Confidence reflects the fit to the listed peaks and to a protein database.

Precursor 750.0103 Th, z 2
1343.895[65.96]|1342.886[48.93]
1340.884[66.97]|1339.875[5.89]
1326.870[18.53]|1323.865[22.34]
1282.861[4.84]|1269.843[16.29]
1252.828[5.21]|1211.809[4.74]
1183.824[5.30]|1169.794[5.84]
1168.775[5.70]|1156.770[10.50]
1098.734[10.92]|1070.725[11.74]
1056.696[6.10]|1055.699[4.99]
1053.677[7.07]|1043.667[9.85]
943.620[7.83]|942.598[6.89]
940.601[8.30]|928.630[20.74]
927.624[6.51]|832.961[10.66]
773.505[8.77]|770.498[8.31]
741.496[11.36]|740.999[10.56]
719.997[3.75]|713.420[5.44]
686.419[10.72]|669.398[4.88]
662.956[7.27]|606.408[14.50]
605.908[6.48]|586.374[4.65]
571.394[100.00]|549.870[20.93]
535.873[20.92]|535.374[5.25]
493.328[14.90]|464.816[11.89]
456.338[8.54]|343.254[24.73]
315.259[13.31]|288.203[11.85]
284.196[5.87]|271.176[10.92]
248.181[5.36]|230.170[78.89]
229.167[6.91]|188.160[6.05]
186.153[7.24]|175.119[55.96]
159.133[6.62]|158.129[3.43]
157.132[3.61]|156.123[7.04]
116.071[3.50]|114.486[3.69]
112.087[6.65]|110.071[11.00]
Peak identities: 175.119 is y_1 +R | 288.203 is y_2 +I | 571.394 is y_5 +GLI | 686.419 is y_6 +D | 1043.667 is y_7 +K(tmt) | 1156.770 is y_8 +I | 343.254 is b_1 +(tmt)-L | 456.338 is b_2 +I | 928.630 is b_4 +K(tmt)D | 464.816 is b_4^2 | 493.328 is b_5^2 +G | 1098.734 is b_6 +L | 549.870 is b_6^2 | 1211.809 is b_7 +I | 606.408 is b_7^2 | 662.956 is b_8^2 +I | 271.176 is y_2-NH3 | 669.398 is y_6-NH3 | 315.259 is a_1 | 1183.824 is a_7 | 740.999 is precursor-H2O^2 | 741.496 is precursor-NH3^2 | 284.196 is GLI internal | 586.374 is IK(tmt)D internal | 112.087 is Imm-R-NH3 | 230.170 is whole tag
Match: (tmt)-LIK(tmt)DGLIIR [99%]
Formula: C64[13C]8H129N15[15N]2O16
Calculated mass: 1498.0012 Da
Precursor error: +3.2 ppm
Explained intensity: 52%
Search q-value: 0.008
Protein's organism: Mus musculus
Residues the ladder does not order: none

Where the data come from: This sample is of Mus musculus origin. The study asks how a stem-loop in the 5' UTR of mouse Hoxa9 mRNA recruits ribosomes through rRNA expansion segment ES9S. RNA-protein complexes were pulled down with 4xS1m-aptamer fusion RNAs (Hoxa9 elements P3 and P4 in C3H/10T1/2 cell lysate; Hoxa9 IRES180 and an unrelated viral IRES in E11.5 embryo lysate) against an aptamer-only control, and quantified by TMT 6plex. Sample details: strain: C3H/10T1/2; material: cell lysate; extract: 4xS1m aptamer RNA pulldown, RNase A eluate. Protease: trypsin. Setup: LTQ Orbitrap Elite, HCD.